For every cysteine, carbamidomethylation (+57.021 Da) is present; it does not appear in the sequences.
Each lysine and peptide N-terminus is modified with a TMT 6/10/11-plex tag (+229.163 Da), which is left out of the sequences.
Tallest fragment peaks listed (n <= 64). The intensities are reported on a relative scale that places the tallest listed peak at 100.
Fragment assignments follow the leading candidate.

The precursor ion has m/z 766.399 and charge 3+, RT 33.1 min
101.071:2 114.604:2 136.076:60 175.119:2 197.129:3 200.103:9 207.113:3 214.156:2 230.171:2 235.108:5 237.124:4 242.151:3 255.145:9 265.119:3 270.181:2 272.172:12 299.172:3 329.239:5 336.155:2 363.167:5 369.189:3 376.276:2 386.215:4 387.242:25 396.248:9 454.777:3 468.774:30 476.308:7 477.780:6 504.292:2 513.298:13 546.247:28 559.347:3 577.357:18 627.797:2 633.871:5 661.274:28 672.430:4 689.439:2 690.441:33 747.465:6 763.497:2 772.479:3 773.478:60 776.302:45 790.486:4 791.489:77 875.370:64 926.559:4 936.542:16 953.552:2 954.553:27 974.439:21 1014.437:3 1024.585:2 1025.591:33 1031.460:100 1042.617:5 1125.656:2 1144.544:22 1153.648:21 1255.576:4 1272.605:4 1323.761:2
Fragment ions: y1 175.119 | y2 272.172 | y3 386.215 | y4 546.247 | y5 661.274 | y6 776.302 | y7 875.370 | y8 974.439 | y9 1031.460 | y10 1144.544 | y11 1272.605 | b1 329.239 | b2 476.308 | b3 577.357 | b4 690.441 | b5 791.489 | b6 954.553 | b7 1025.591 | b8 1153.648 | b10 1323.761 | y2-NH3 255.145 | y3-NH3 369.189 | y9-NH3 1014.437 | y11-NH3 1255.576 | y11-H2O++ 627.797 | b3-H2O 559.347 | b4-H2O 672.430 | b5-H2O 773.478 | b6-H2O 936.542 | a5 763.497 | a6 926.559 | a8 1125.656 | internal-AQ 200.103 | internal-YA-CO 207.113 | internal-QL-CO 214.156 | internal-YA 235.108 | internal-TY-CO 237.124 | internal-QL 242.151 | internal-TY 265.119 | internal-LGV 270.181 | internal-QLG 299.172 | internal-TYA 336.155 | internal-YAQ 363.167 | Imm-Q 101.071 | Imm-Y 136.076 | cleaved tag 230.171
Potential peptides:
  VFTLTYAQLGVVDDCNPR	firm, 99%
Chemical formula: C99[13C]4H162N25[15N]O31S
Theoretical neutral mass: 2296.1725 Da
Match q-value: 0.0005
Taxon: Chlamydomonas reinhardtii
Order not fixed by the main ion series: none

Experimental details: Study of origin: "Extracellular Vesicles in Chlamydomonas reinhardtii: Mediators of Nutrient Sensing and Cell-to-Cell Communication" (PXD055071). The sample originates from Chlamydomonas reinhardtii. Sample conditions: material: extracellular vesicles from culture medium. Proteolytic enzyme: trypsin. Spectra were recorded on Orbitrap Fusion using HCD fragmentation.